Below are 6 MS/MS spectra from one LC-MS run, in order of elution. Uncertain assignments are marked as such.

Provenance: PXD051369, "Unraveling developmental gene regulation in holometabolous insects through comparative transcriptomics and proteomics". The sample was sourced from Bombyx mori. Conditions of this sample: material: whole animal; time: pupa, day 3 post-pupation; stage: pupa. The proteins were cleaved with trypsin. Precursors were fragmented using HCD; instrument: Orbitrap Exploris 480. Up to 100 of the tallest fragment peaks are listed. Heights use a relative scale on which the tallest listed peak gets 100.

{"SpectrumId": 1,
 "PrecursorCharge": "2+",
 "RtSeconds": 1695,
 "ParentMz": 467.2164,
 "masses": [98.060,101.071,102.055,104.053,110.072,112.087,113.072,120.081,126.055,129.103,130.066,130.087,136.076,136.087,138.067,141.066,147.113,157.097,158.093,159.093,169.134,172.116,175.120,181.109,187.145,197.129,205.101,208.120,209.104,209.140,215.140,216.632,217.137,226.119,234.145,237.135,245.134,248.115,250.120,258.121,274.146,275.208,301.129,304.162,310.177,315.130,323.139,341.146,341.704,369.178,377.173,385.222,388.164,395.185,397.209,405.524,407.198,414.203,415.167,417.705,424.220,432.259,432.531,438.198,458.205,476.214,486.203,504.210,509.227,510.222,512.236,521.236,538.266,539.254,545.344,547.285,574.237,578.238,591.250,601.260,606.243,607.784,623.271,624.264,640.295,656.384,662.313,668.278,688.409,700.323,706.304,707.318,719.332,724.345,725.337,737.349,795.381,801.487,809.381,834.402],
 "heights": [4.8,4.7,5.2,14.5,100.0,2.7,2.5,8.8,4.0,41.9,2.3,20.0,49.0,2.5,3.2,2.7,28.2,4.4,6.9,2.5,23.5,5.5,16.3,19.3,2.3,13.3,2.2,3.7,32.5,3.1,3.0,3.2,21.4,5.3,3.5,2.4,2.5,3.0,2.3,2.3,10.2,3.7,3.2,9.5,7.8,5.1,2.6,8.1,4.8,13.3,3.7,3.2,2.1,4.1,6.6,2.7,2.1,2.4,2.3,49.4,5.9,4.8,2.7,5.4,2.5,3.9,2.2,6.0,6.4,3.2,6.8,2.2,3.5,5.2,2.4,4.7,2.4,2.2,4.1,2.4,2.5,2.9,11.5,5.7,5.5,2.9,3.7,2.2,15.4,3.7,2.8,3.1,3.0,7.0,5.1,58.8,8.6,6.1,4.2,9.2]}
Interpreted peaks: immonium H (110.072), y1-H2O (129.103), y1-NH3 (130.087), immonium Y (136.076), y1 (147.113), immonium W (159.093), a2 (181.109), b2 (209.104), y2 (310.177), b3-H2O (377.173), b3 (395.185), y3-NH3 (407.198), y3 (424.220), p-NH3^2 (458.205), b4 (509.227), y4-NH3 (521.236), y4 (538.266), internal WNNY (578.238), b5-NH3 (606.243), b5 (623.271), y5-NH3 (707.318), y5 (724.345), y6 (795.381)
Putative peptide: HAWNNYK picked at isotope +1 90%
Observed mass: 932.418 Da (M+1 peak)

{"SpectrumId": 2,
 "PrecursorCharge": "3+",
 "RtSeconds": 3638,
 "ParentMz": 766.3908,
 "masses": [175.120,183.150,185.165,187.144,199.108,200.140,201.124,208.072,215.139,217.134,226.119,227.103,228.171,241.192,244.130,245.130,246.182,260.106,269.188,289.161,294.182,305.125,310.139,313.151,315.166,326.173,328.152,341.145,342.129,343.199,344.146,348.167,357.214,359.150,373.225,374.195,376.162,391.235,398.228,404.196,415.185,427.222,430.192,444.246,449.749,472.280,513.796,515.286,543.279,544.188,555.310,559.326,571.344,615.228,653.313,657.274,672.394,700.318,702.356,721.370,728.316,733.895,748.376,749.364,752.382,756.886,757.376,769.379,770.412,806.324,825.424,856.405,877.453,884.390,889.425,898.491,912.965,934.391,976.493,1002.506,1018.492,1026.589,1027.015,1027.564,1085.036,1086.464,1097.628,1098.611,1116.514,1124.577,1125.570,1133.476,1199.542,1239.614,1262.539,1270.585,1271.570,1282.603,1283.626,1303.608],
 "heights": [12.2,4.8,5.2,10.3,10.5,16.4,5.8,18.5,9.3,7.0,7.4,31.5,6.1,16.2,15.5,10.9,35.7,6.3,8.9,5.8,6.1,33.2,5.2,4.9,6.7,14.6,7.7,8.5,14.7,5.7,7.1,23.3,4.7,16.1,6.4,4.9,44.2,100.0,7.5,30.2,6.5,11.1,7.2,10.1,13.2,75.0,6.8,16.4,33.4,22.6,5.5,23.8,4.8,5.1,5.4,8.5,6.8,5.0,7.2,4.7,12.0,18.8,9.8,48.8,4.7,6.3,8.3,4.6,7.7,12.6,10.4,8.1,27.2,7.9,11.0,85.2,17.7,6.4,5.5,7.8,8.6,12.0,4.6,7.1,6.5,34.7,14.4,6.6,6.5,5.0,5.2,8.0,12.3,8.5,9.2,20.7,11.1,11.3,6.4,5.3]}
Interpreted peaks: b2-H2O (226.119), b2-NH3 (227.103), y2-H2O (228.171), b2 (244.130), y2 (246.182), internal PET-H2O (310.139), internal VPE (326.173), internal PET (328.152), b3-H2O (341.145), b3-NH3 (342.129), internal DDI (344.146), y3-H2O (357.214), b3 (359.150), internal DDIA (415.185), internal PETV (427.222), y8^2 (449.749), y4 (472.280), y9^2 (513.796), a5 (515.286), b5 (543.279), internal PEDSD (544.188), y5 (571.344), internal PETVPE (653.313), internal PEDSDI (657.274), y6 (672.394), b14^2 (748.376), b7 (769.379), a8 (856.405), y16^2 (877.453), b8 (884.390), y8 (898.491), b17^2 (912.965), y19-NH3^2 (1018.492), y9 (1026.589), y19^2 (1027.015), b10 (1086.464), y10 (1097.628), b11 (1199.542), b12 (1270.585)
Putative peptide: KDDIAPEDSDIAKPETVPEVK picked at isotope +1 99%
Organism: Bombyx mori | Observed mass: 2296.151 Da (M+1 peak)

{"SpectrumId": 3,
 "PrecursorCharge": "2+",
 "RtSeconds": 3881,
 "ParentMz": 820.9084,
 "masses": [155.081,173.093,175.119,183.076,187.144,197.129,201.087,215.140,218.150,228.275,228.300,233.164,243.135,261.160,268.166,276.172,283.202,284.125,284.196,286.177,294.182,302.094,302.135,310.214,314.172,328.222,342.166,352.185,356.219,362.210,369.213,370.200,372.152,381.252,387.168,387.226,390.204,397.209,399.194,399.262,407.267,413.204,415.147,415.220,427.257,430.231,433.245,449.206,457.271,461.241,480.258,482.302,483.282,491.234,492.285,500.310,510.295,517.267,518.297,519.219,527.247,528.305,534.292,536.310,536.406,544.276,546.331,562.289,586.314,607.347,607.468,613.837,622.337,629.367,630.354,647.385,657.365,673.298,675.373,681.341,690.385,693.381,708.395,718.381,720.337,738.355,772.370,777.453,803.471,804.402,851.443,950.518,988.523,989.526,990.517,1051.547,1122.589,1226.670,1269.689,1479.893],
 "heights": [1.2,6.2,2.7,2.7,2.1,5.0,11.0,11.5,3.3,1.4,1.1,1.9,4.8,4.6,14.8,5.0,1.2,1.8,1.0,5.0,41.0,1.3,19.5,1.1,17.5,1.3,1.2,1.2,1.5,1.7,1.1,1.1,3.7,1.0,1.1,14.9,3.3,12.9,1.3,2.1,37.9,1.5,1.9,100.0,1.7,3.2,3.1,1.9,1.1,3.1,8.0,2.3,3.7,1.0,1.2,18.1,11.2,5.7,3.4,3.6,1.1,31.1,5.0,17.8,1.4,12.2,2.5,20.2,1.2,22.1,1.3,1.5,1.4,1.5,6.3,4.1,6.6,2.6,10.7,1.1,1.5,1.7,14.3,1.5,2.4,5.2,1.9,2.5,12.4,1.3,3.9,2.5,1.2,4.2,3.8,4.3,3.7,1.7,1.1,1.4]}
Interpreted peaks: a2 (173.093), b2-H2O (183.076), b2 (201.087), y2 (218.150), b4 (372.152), y4-NH3 (413.204), y4 (430.231), y10-H2O^2 (517.267), b5 (519.219), y5-NH3 (527.247), y5 (544.276), b7-H2O (673.298), y6 (681.341), y7-H2O (720.337), y7 (738.355), b8-H2O (772.370), y8 (851.443), y9 (950.518), y10 (1051.547), y11 (1122.589)
Putative peptide: (+42.01)-ASGNFATVIGHNPDAK 40% or something unlisted 60%
Observed mass: 1639.802 Da

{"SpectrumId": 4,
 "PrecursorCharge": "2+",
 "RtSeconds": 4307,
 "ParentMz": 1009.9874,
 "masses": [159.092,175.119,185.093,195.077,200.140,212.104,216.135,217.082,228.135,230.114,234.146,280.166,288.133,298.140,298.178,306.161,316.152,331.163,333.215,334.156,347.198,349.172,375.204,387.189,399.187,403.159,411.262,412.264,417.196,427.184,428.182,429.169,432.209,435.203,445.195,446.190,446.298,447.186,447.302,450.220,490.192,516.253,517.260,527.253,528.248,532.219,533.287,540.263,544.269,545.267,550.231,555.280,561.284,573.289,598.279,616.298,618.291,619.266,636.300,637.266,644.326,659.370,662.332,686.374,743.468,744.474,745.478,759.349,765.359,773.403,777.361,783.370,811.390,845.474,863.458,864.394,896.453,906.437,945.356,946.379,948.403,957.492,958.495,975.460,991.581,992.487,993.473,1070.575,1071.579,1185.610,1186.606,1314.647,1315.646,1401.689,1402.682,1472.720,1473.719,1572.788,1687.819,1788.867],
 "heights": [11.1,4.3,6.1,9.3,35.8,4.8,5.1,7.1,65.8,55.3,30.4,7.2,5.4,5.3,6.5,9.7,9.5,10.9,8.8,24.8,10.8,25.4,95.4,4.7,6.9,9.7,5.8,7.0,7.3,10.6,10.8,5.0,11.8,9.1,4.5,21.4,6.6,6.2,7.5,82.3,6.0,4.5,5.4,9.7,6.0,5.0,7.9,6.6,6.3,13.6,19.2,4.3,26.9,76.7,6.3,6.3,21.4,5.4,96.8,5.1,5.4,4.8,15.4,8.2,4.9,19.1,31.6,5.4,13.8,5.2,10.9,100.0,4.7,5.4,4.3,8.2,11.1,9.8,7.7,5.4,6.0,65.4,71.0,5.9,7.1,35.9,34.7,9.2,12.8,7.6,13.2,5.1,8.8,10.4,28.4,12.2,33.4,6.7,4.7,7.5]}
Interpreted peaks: b2-H2O (212.104), b2 (230.114), internal IPS-H2O (280.166), internal PEA (298.140), internal IPS (298.178), internal TDV (316.152), b3 (331.163), y3 (347.198), internal TDVA (387.189), internal PEAE (427.184), b4-H2O (428.182), b4-NH3 (429.169), internal SEDI (445.195), b4 (446.190), b5-H2O (527.253), y5-H2O (555.280), y5 (573.289), b6-H2O (598.279), b6 (616.298), y6 (686.374), y7 (773.403), y9 (957.492), y9 isotope (958.495), y10 (1070.575), y10 isotope (1071.579), y11 (1185.610), y11 isotope (1186.606), y12 (1314.647), y12 isotope (1315.646), y13 (1401.689), y13 isotope (1402.682), y14 (1472.720), y14 isotope (1473.719)
Putative peptide: TQTDVASEDIPSSLPEAEK picked at isotope +2 99%
Observed mass: 2017.960 Da (M+2 peak)

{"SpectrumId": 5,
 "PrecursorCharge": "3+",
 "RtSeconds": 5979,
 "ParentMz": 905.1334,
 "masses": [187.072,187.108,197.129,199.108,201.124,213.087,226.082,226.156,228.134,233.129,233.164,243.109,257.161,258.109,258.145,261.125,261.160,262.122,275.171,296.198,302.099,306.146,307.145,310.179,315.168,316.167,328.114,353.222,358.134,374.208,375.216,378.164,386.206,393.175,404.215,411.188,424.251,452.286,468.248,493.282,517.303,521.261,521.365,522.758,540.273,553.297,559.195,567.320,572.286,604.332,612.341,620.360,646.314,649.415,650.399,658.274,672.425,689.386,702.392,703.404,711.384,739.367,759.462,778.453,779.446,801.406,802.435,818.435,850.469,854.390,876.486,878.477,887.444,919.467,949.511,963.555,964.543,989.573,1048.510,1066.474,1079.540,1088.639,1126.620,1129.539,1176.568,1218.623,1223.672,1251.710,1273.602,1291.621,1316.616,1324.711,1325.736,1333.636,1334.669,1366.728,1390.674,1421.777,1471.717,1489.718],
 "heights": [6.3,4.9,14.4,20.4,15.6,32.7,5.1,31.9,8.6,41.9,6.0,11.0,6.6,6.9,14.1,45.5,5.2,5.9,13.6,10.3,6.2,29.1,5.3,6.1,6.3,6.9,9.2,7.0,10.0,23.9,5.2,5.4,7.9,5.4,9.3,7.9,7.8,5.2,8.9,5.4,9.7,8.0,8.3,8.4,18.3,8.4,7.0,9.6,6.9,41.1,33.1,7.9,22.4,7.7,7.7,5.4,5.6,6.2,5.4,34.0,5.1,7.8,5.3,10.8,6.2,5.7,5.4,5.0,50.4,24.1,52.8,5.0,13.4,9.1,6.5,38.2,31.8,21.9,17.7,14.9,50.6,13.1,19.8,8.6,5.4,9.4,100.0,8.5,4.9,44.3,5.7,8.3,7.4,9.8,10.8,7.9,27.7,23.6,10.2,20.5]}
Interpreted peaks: internal EG (187.072), internal VS (187.108), internal PV (197.129), internal PT (199.108), internal SL (201.124), internal DP (213.087), b2 (226.156), internal VQ (228.134), internal PY-CO (233.129), internal LF-CO (233.164), y2-H2O (257.161), internal QE (258.109), y2-NH3 (258.145), internal PY (261.125), internal LF (261.160), y2 (275.171), internal PVV (296.198), internal GED (302.099), internal DPD (328.114), internal PYL (374.208), y3-H2O (386.206), y3 (404.215), internal PDPT (411.188), y4 (517.303), b10^2 (540.273), internal PVVQE (553.297), y5 (604.332), y10^2 (612.341), b12^2 (646.314), b6 (649.415), y12-H2O^2 (702.392), y6 (703.404), y12^2 (711.384), b7 (778.453), b8-NH3 (818.435), y7 (850.469), y8 (963.555), b10 (1079.540), y9 (1126.620), y10 (1223.672), b12-H2O (1273.602), b12 (1291.621), y11 (1324.711), y12 (1421.777), b14-H2O (1471.717), b14 (1489.718)
Putative peptide: PKPVVQEGEDPDPTPYLFVSLEQK picked at isotope +1 99%
Observed mass: 2712.378 Da (M+1 peak)

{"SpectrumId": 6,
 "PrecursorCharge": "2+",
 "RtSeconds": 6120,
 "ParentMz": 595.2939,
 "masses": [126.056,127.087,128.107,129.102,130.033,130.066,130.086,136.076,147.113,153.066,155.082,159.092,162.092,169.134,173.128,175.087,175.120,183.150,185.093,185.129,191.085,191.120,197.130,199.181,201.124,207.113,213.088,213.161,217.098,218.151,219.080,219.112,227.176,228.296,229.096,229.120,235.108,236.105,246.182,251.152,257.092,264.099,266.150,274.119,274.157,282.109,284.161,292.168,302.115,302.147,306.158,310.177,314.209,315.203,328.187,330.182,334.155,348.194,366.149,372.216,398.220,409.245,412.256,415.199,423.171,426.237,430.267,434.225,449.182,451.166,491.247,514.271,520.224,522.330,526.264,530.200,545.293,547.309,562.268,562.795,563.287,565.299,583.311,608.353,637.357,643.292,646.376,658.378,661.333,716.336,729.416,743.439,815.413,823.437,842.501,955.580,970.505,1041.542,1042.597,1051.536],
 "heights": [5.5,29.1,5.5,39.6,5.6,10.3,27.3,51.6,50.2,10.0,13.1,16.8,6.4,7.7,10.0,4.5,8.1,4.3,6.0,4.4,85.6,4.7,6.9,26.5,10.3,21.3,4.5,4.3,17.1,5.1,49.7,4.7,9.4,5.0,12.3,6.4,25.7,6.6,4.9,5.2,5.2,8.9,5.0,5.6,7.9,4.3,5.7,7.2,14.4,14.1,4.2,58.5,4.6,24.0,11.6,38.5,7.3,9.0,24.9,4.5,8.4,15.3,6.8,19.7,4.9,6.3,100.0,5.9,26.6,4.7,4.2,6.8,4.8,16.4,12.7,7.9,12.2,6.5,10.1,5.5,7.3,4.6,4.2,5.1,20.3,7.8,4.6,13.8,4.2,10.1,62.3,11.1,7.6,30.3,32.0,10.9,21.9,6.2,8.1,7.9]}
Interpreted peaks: y1-H2O (129.102), y1-NH3 (130.086), immonium Y (136.076), y1 (147.113), b2-CH4SO (155.082), immonium W (159.092), a2 (191.085), b2 (219.080), y2-H2O (292.168), y2 (310.177), internal DLV (328.187), b3 (366.149), y3 (409.245), internal WDL (415.199), internal FWD (449.182), internal DLVY (491.247), internal WDLV (514.271), internal AFWD (520.224), y4 (522.330), internal FWDL (562.268), p-CH4SO^2 (562.795), y5 (637.357), b7-CH4SO (815.413), y6 (823.437), y7 (970.505), y8 (1041.542)
Putative peptide: M(+15.99)AFWDLVYK picked at isotope +1 99%
Organism: Bombyx mori | Observed mass: 1188.573 Da (M+1 peak)